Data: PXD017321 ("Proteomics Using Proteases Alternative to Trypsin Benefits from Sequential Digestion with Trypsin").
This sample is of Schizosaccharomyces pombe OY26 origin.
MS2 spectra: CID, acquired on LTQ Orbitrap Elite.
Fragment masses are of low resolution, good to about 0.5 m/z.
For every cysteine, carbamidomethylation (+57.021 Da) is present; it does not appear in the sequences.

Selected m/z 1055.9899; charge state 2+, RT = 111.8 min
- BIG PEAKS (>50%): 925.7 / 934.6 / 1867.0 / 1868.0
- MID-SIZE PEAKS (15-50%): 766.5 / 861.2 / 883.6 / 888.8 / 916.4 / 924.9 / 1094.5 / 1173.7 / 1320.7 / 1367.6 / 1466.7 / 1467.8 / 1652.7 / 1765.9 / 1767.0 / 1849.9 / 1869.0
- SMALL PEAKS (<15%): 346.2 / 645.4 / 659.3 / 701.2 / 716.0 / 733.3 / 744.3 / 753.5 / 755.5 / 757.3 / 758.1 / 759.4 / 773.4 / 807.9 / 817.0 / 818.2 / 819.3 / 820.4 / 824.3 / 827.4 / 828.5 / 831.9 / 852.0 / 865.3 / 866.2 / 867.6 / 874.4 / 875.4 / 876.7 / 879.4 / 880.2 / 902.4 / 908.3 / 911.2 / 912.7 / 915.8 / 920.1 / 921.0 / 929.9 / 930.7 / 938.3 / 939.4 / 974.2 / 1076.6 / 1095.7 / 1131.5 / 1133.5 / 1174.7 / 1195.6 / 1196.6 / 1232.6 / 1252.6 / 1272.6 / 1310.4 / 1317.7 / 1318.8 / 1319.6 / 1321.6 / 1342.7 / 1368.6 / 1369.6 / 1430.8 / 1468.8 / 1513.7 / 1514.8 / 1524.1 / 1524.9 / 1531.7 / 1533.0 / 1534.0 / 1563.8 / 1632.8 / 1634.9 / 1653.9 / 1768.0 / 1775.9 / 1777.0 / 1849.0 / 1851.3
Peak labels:
346.2	y3
645.4	y6
744.3	y7
916.4	y9
1173.7	y11
1320.7	y12
1563.8	y14
1775.9	y16
888.8	y16(2+)
938.3	b8
1094.5	b9
1195.6	b10
1252.6	b11
1367.6	b12
1466.7	b13
1652.7	b15
1765.9	b16
883.6	b16(2+)
1867.0	b17
879.4	y16-18(2+)
773.4	b7-18
1076.6	b9-18
1849.9	b17-17
1174.7	y11 isotope
1196.6	b10 isotope
1321.6	y12 isotope
1368.6	b12 isotope
1467.8	b13 isotope
1653.9	b15 isotope
1767.0	b16 isotope
1777.0	y16 isotope
1868.0	b17 isotope
Peptide: SFTPDGWFRTGDVGELTPE [99%]
Modifications: none
Formula: C95H135N23O32
Calculated monoisotopic mass: 2109.9643 Da
Precursor error: +0.4 ppm
Explained intensity: 48%
Protein's organism: Schizosaccharomyces pombe
Neutral mass: 2109.965 Da
Order not shown by the fragments: S1-T3, P4-D5, G6-W7, G14-E15, P18-E19